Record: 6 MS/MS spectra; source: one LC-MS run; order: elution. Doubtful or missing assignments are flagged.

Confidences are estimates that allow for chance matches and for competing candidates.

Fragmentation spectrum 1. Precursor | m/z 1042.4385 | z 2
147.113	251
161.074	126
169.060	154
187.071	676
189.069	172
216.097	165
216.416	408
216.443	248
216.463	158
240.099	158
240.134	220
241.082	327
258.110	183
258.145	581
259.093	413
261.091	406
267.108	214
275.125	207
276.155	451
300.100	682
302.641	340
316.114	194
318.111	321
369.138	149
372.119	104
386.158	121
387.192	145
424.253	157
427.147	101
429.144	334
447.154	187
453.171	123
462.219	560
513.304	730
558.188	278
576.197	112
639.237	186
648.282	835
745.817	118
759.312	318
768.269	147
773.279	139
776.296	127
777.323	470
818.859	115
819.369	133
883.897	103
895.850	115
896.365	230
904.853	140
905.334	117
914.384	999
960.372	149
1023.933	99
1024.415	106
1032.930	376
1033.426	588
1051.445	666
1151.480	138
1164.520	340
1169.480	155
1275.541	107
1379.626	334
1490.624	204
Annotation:
ion	m/z
y1 +K	147.113
y2 +E	276.155
y4 +GE	462.219
y6 +GE	648.282
y7 +E	777.323
y8 +H	914.384
y9 +H	1051.445
y10 +L	1164.520
y12 +SQ	1379.626
y14^2 +EQ	818.859
b2 +EG	187.071
b3 +M	318.111
b4 +E	447.154
b5 +E	576.197
b10	1169.480
y2-18	258.145
y3-18	387.192
y7-18	759.312
y8-18	896.365
b2-18	169.060
b3-18	300.100
b4-18	429.144
b5-18	558.188
b7-18	773.279
b10-18	1151.480
b16-17^2	895.850
b17-17^2	960.372
precursor-18^2	1032.930
precursor-17^2	1033.426
int GM-28	161.074
int GM	189.069
int QS	216.097
int EQ-18	240.099
int EE-18	241.082
int EQ	258.110
int EE	259.093
int ME	261.091
int HE	267.108
int HH	275.125
int EGE	316.114
int HEGE	453.171
Putative IDs:
1. EGMEEQSQLHHEGEGEEK with an M+1 precursor (very high, 99%)
Calculated monoisotopic mass: 2081.8596 Da; Protein match: Expressed conserved protein (EmuJ_000907000, A0A068YDP8); Precursor neutral mass: 2082.862 Da (M+1 peak)

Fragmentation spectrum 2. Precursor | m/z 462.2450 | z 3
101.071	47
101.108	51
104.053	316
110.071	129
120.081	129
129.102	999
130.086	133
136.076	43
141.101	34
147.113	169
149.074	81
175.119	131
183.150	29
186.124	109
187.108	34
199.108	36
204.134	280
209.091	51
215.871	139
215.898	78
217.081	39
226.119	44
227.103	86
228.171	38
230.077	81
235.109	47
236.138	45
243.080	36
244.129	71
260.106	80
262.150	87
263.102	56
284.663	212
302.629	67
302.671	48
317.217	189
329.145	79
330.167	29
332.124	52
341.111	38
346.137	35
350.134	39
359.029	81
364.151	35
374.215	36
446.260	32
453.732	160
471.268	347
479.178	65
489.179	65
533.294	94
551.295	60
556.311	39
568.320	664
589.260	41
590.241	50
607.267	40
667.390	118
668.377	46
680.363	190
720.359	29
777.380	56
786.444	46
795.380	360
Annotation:
ion	m/z
y1 +R	175.119
y3 +AQ	374.215
y4 +P	471.268
y4^2	236.138
y5 +P	568.320
y5^2	284.663
y6 +V	667.390
b2 +MQ	260.106
b4 +ND	489.179
y5-17	551.295
b2-17	243.080
int NDV	329.145
Imm-Q	101.071
Imm-K	101.108
Imm-M	104.053
Putative IDs:
1. MQNDVKVPPAQR with an M+2 precursor (high, 90%)
Calculated monoisotopic mass: 1381.7136 Da; Protein match: Mitochondrial substrate solute carrier (A0A068Y893); Precursor neutral mass: 1383.713 Da (M+2 peak)

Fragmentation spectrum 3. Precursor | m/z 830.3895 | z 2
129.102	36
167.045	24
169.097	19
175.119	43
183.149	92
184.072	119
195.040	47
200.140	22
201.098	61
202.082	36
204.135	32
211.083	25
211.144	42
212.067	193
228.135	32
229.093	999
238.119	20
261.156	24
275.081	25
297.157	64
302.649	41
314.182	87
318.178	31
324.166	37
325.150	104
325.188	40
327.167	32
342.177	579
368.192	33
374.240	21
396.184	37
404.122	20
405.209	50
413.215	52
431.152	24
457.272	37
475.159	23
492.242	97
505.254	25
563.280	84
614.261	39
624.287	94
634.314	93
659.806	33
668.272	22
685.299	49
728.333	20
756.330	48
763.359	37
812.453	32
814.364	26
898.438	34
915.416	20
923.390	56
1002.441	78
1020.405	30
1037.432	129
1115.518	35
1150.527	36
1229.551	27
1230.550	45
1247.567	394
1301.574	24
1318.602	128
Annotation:
ion	m/z
y1 +R	175.119
y4 +AC[Carbamidomethyl]V	505.254
y7 +GHD	814.364
y8 +T	915.416
y9 +S	1002.441
y10 +I	1115.518
b2 +SN	202.082
b4 +ND	431.152
b2-18	184.072
Putative IDs:
1. SNNDLISTGHDAC[Carbamidomethyl]VR with an M+1 precursor (moderate, 70%)
Precursor neutral mass: 1658.764 Da (M+1 peak)

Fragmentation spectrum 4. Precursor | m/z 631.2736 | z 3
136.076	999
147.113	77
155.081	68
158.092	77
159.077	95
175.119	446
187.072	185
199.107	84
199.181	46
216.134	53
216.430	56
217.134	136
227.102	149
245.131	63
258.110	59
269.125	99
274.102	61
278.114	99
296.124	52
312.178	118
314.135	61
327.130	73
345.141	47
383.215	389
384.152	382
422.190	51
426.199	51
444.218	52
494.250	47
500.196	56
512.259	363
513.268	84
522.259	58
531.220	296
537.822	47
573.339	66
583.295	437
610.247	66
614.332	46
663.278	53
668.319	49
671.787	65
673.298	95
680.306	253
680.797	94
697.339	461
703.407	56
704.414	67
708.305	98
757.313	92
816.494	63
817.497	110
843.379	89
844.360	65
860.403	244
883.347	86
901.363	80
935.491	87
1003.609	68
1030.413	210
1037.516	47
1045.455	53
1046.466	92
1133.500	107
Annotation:
ion	m/z
y1 +R	175.119
y2 +H	312.178
y3 +A	383.215
y4 +E	512.259
y5 +A	583.295
y6 +N	697.339
y7 +Y	860.403
y9 +GE	1046.466
y10 +S	1133.500
y12^2 +PE	680.306
b2 +FP	245.131
b5 +GND	531.220
b7 +PE	757.313
b9 +SG	901.363
b10 +E	1030.413
y1-17	158.092
y4-18	494.250
y7-17	843.379
y7-17^2	422.190
y12-17^2	671.787
a2	217.134
int PG	155.081
int GE-28	159.077
int GE	187.072
int PE-28	199.107
int PE	227.102
int PGN	269.125
int ESG	274.102
int YN	278.114
int PES-18	296.124
int PES	314.135
int NDP	327.130
int PGND	384.152
int PESGE	500.196
int PGNDPE	610.247
Imm-Y	136.076
Putative IDs:
1. FPGNDPESGEYNAEAHR with an M+2 precursor (very high, 99%)
Calculated monoisotopic mass: 1888.7976 Da; Protein match: Large ribosomal subunit protein uL18 (EmuJ_000217700, A0A087W1E5); Precursor neutral mass: 1890.799 Da (M+2 peak)

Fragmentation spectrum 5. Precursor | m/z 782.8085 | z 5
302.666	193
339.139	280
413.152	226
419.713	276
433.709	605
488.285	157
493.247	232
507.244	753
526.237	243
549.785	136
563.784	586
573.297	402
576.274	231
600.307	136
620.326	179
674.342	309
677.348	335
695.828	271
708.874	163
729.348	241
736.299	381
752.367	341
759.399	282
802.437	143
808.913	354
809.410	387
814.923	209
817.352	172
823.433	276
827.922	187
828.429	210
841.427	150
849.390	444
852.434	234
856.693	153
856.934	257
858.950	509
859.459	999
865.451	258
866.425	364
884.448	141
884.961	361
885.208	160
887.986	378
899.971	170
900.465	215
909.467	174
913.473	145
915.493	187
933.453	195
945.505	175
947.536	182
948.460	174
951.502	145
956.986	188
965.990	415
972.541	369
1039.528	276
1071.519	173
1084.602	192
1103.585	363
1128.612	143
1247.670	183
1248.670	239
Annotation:
ion	m/z
y5	573.297
y6 +T	674.342
y7 +K	802.437
y8 +G	859.459
y9 +L	972.541
y10 +M	1103.585
y13^2 +EAL	708.874
y14^2 +T	759.399
y15^2 +Q	823.433
y16^2 +A	858.950
y17^2 +L	915.493
b3 +SHN	339.139
b12^2	695.828
b13^2 +I	752.367
b14^2 +L	808.913
b15^2 +L	865.451
b17^2 +SN	965.990
b18^2 +F	1039.528
y15-17^2	814.923
b15-17^2	856.934
b16-18^2	899.971
b16-17^2	900.465
b17-18^2	956.986
b14^2 13C	809.410
Putative IDs:
1. SHNPIKNGEFHEILLSNFLAQTEALMLGKTPETAR with an M+3 precursor (high, 95%)
Calculated monoisotopic mass: 3906.0098 Da; Protein match: Glucose-6-phosphate isomerase (PGI, A7LKP5); Precursor neutral mass: 3909.006 Da (M+3 peak)

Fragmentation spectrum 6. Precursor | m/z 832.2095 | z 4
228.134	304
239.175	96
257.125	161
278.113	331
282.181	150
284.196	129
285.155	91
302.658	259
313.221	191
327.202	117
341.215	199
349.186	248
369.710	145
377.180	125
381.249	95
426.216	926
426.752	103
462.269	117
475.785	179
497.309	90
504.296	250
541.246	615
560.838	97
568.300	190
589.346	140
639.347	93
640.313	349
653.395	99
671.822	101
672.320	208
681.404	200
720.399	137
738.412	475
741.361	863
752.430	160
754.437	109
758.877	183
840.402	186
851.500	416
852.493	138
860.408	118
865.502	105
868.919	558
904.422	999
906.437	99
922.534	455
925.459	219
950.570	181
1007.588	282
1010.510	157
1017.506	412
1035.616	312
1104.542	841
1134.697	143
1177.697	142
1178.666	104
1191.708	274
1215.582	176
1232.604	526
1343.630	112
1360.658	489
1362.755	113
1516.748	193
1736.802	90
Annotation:
ion	m/z
y4	426.216
y5 +D	541.246
y6 +V	640.313
y7 +T	741.361
y8 +Y	904.422
y9 +L	1017.506
y10 +S	1104.542
y11 +Q	1232.604
y12 +Q	1360.658
y14 +GV	1516.748
y14^2	758.877
y15^2 +Y	840.402
y16^2 +G	868.919
y17^2 +L	925.459
y19^2 +GL	1010.510
b3 +LAP	282.181
b4 +V	381.249
b8	639.347
b9 +L	752.430
b10 +L	865.502
b11 +G	922.534
b12 +L	1035.616
b13 +V	1134.697
b14 +G	1191.708
y11-17	1215.582
y12-17	1343.630
y12-18^2	671.822
y12-17^2	672.320
y16-17^2	860.408
y27-18^2	1362.755
int VQ	228.134
int QQ	257.125
int GYG	278.113
int GLL	284.196
int GVQ	285.155
int GLVG	327.202
int GLLG	341.215
int GYGV	377.180
Putative IDs:
1. LAPVGGSGLLGLVGLGLLGYGVQQSLYTVDGGHR with an M+2 precursor (very high, 99%)
Calculated monoisotopic mass: 3322.8038 Da; Protein match: Prohibitin (EmuJ_000435200, A0A068XY19); Precursor neutral mass: 3324.809 Da (M+2 peak)

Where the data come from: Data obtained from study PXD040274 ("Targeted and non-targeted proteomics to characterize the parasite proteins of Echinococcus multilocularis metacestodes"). Derived from Echinococcus multilocularis. Digest: trypsin. Fragmentation was carried out by HCD.